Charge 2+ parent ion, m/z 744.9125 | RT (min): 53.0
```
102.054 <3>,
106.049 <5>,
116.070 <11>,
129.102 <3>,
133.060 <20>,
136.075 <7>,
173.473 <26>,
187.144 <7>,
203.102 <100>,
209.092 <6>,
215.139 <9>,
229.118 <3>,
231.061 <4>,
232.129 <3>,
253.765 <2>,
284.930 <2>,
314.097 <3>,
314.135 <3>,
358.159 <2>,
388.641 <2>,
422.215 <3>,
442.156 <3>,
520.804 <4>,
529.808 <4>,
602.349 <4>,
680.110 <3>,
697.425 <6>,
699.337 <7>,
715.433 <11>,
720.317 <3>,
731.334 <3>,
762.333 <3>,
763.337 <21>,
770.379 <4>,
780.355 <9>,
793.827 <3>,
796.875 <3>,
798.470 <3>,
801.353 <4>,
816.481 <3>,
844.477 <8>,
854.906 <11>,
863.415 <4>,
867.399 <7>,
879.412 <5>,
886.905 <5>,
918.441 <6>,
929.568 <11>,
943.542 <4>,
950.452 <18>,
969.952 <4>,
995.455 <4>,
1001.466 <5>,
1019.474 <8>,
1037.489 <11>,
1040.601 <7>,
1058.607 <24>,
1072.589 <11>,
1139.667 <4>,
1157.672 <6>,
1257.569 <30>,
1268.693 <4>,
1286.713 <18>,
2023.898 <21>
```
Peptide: TLTGKTITLEVEPS, 0.99
Chemical formula: C65H113N15O24
Calculated monoisotopic mass: 1487.8083 Da
Error: +1.4 ppm
Matched intensity: 42%
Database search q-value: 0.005
Order not shown by the fragments: T1-L2, T3-T6
Assigned peaks: 102.05 is imm(E) | 106.05 is y1 | 187.14 is a2 | 203.10 is y2 | 215.14 is b2 | 229.12 is int EV | 314.14 is y3-H2O | 358.16 is int EVE | 520.80 is b10-H2O 2+ | 529.81 is b10 2+ | 602.35 is b6 | 697.43 is b7-H2O | 715.43 is b7 | 798.47 is b8-H2O | 816.48 is b8 | 929.57 is b9 | 1040.60 is b10-H2O | 1058.61 is b10 | 1139.67 is b11-H2O | 1157.67 is b11 | 1286.71 is b12

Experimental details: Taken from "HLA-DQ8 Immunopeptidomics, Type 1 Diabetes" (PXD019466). The biological material was derived from Homo sapiens. Experimental condition: material: B lymphoblastoid cells (EBV-transformed), HLA-DQ8 immunopurified peptides; extract: anti-HLA-DQ immunoaffinity, acid elution. No protease step here; the peptides were measured undigested. The peptides were measured on Orbitrap Fusion.